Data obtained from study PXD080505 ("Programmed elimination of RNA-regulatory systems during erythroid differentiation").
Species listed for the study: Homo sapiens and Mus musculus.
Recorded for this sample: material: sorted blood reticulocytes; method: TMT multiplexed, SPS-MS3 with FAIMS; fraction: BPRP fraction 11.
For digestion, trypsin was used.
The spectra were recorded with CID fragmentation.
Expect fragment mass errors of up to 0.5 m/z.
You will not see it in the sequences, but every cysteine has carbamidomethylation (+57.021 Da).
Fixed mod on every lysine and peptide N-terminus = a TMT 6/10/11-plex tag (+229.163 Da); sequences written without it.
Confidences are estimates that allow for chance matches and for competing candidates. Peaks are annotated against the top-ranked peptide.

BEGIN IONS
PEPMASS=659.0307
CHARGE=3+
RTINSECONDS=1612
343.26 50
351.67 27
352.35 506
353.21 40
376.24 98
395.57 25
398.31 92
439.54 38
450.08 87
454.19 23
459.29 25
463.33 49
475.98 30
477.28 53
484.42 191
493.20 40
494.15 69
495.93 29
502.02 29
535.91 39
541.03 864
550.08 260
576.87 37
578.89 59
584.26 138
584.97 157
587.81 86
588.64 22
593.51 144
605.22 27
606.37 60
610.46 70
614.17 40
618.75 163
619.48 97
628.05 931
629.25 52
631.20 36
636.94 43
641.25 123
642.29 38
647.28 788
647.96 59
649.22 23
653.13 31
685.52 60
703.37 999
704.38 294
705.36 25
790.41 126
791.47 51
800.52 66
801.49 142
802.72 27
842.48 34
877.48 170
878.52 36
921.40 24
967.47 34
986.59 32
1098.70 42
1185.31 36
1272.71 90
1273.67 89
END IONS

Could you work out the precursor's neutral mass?
Subtract 1.00728 from the m/z and multiply the result by 3: 1974.070 Da.

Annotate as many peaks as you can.
y4 = 703.37 | b10-H2O++ = 628.05 | b8-H2O++ = 541.03 | y4++ = 352.35 | y4 isotope = 704.38 | b8++ = 550.08 | b7-H2O++ = 484.42 | y6 = 877.48 | b9++ = 593.51 | b5 = 801.49 | b9-H2O++ = 584.26 | y5 = 790.41 | y1 = 376.24 | b10 = 1272.71 | b10 isotope = 1273.67 | y9++ = 587.81 | b13++ = 800.52 | y3 = 606.37 | y2 = 477.28 | b8 = 1098.70 | y6 isotope = 878.52 | b7-H2O = 967.47 | y7++ = 495.93 | y2-H2O = 459.29

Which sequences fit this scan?
VETQNPSLSSPETK (prob. 0.99)

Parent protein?
A-kinase anchor protein 13 (Akap13, E9Q394, Mus musculus), residues 1244 to 1257.